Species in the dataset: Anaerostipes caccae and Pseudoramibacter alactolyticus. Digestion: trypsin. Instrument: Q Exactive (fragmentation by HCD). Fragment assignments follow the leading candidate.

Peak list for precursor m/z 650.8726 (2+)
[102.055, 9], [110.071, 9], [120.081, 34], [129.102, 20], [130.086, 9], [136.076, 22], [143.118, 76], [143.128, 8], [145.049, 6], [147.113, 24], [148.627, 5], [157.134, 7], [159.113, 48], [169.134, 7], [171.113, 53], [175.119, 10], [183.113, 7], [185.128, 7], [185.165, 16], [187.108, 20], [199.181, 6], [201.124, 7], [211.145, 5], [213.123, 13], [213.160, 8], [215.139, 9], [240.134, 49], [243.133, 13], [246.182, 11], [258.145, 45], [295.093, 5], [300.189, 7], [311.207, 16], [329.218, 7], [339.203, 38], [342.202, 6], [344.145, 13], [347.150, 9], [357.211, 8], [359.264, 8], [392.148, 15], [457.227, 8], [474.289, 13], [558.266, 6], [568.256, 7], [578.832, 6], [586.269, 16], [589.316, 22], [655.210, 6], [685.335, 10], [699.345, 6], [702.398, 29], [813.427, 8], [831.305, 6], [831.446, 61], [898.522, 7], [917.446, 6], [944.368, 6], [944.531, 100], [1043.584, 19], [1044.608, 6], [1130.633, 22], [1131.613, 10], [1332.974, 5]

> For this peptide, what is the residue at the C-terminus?
Lysine, written K.

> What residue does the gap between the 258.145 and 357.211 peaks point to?
Here the gap is 99.066, a match for valine (V) with its residue mass of 99.068.

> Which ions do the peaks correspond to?
147.113 -> y1; 246.182 -> y2; 359.264 -> y3; 474.289 -> y4; 589.316 -> y5; 702.398 -> y6; 831.446 -> y7; 944.531 -> y8; 1043.584 -> y9; 1130.633 -> y10; 171.113 -> b2; 258.145 -> b3; 357.211 -> b4; 129.102 -> y1-H2O; 130.086 -> y1-NH3; 813.427 -> y7-H2O; 240.134 -> b3-H2O; 339.203 -> b4-H2O; 143.118 -> a2; 329.218 -> a4; 159.113 -> internal SV-CO; 183.113 -> internal LS-H2O; 185.165 -> internal VL-CO; 187.108 -> internal SV; 201.124 -> internal LS; 213.160 -> internal VL; 215.139 -> internal LE-CO; 243.133 -> internal LE; 300.189 -> internal LSV; 342.202 -> internal VLE; 344.145 -> internal LN(deam)D; 457.227 -> internal LN(deam)DL; 102.055 -> Imm-E

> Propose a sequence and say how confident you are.
GLSVLELN(deam)DLVK (99%)